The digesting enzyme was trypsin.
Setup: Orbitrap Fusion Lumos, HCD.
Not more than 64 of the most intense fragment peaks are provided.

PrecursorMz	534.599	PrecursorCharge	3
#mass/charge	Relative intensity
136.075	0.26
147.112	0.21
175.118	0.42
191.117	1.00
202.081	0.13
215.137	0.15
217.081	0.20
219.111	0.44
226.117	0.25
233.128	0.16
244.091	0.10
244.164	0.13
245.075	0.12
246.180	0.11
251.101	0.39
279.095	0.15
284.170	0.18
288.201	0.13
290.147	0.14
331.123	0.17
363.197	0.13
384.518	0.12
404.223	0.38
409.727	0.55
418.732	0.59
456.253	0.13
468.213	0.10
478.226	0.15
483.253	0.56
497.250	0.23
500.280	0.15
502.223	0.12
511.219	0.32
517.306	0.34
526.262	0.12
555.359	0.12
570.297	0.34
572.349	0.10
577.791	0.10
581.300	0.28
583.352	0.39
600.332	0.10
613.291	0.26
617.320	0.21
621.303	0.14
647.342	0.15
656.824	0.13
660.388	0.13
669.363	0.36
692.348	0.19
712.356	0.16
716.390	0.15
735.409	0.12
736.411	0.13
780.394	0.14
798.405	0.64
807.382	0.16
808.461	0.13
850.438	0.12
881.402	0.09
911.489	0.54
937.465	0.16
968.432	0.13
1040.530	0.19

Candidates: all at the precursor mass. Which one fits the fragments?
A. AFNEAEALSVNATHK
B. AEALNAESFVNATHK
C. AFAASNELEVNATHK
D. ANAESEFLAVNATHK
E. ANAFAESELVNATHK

Best fit: C
Matched b and y fragment ions: 7 for A, 5 for B, 14 for C, 5 for D and 6 for E.

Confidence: 99%
Assignments:
* 147.112 = y1
* 284.170 = y2
* 456.253 = y4
* 570.297 = y5
* 669.363 = y6
* 798.405 = y7
* 911.489 = y8
* 1040.530 = y9
* 577.791 = y10 2+
* 621.303 = y11 2+
* 656.824 = y12 2+
* 692.348 = y13 2+
* 219.111 = b2
* 290.147 = b3
* 780.394 = y7-H2O
* 191.117 = a2
* 331.123 = internal SNE